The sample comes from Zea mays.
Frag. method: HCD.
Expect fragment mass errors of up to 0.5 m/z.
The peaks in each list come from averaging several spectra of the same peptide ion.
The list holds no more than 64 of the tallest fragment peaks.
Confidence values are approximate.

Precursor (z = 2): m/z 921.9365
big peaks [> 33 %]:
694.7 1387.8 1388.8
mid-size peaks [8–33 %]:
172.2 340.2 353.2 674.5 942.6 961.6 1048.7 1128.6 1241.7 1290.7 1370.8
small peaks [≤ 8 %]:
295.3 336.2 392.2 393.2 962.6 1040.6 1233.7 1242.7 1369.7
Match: DGPGEPGGQSWTVEWLK
Probability: 0.90
Modified residues: none
Formula: C83H119N21O27
Share of listed intensity explained: 72%
Residues whose order the peaks leave open: D1-E5, G8-Q9, W11-T12, V13-K17
Ion assignments: 1387.8: y12; 1388.8: y12 iso1; 694.7: y12^2; 1048.7: y8; 1290.7: y11; 1370.8: y12-NH3; 961.6: y7; 674.5: y5; 1233.7: y10; 1040.6: a11; 962.6: y7 iso1